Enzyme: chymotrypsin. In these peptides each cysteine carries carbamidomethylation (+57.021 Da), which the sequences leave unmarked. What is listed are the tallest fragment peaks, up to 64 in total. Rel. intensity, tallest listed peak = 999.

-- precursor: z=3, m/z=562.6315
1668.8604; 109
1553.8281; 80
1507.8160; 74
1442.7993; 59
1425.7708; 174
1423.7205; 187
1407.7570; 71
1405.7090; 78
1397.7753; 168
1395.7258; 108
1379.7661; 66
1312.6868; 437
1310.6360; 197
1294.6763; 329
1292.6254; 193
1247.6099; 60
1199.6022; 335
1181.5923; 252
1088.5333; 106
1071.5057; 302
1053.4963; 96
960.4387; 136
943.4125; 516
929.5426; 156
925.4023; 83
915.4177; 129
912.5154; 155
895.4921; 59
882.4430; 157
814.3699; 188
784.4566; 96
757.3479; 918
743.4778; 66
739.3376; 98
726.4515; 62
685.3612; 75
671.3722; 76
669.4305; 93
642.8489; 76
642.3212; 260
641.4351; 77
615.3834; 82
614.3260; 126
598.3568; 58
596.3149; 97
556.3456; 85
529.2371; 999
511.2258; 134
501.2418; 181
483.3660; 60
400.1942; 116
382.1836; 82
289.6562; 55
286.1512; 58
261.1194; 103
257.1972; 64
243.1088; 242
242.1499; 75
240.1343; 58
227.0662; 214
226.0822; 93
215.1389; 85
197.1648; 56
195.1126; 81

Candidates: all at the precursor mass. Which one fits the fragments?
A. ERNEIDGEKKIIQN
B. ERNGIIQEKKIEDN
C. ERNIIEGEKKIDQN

Which one? A, ERNEIDGEKKIIQN.

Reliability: firm
Fragment assignments: y2 (261.1194), y5 (615.3834), y6 (743.4778), y8 (929.5426), b2 (286.1512), b3 (400.1942), b4 (529.2371), b5 (642.3212), b6 (757.3479), b7 (814.3699), b8 (943.4125), b9 (1071.5057), b10 (1199.6022), b11 (1312.6868), b12 (1425.7708), b13 (1553.8281), y2-H2O (243.1088), y5-NH3 (598.3568), y6-NH3 (726.4515), y8-NH3 (912.5154), b3-H2O (382.1836), b4-H2O (511.2258), b6-H2O (739.3376), b8-H2O (925.4023), b9-H2O (1053.4963), b10-H2O (1181.5923), b11-H2O (1294.6763), b12-H2O (1407.7570), a4 (501.2418), a5 (614.3260), a8 (915.4177), a12 (1397.7753), IQ internal (242.1499), KK internal (257.1972), KKII internal (483.3660)